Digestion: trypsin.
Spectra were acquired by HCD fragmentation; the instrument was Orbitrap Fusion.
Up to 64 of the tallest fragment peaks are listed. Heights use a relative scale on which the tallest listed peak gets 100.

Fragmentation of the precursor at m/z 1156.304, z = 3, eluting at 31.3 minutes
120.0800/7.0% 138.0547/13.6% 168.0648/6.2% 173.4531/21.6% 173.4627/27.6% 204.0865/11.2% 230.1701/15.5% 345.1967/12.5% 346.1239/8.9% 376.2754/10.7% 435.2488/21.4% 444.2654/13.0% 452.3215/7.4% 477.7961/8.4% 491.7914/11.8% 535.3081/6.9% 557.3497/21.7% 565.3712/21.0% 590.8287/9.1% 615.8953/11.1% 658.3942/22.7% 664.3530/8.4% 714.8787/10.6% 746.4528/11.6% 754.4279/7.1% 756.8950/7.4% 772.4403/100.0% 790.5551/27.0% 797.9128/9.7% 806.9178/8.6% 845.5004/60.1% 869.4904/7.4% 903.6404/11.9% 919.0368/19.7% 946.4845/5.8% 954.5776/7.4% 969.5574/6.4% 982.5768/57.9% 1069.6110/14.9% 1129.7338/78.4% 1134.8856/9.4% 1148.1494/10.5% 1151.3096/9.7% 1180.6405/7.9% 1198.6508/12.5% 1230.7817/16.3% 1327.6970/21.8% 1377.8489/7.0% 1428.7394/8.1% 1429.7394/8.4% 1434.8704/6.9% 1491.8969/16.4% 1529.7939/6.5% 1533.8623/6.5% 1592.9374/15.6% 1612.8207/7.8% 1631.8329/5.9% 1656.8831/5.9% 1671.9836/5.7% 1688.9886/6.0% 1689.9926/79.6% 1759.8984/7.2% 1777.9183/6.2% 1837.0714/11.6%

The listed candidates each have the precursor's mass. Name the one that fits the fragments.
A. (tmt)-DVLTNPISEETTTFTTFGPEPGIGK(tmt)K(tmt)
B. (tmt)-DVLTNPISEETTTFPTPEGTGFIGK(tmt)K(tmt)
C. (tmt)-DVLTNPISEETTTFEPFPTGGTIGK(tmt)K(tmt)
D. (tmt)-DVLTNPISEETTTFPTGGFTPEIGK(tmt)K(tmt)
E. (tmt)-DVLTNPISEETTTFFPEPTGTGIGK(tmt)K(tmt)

D

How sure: confident
Ions assigned: 376.28 is y1, 790.56 is y3, 903.64 is y4, 452.32 is y4++, 1129.73 is y6, 565.37 is y6++, 1230.78 is y7, 615.90 is y7++, 1377.85 is y8, 1434.87 is y9, 1491.90 is y10, 746.45 is y10++, 1592.94 is y11, 1689.99 is y12, 845.50 is y12++, 1837.07 is y13, 919.04 is y13++, 969.56 is y14++, 345.20 is b1, 444.27 is b2, 557.35 is b3, 658.39 is b4, 772.44 is b5, 869.49 is b6, 982.58 is b7, 1069.61 is b8, 1198.65 is b9, 1327.70 is b10, 1428.74 is b11, 1529.79 is b12, 1777.92 is b14, 1671.98 is y12-H2O, 754.43 is b5-H2O, 1180.64 is b9-H2O, 1612.82 is b13-H2O, 1759.90 is b14-H2O, 954.58 is a7, 346.12 is SEE internal, 120.08 is immonium F, 230.17 is whole tag, 1429.74 is b11 isotope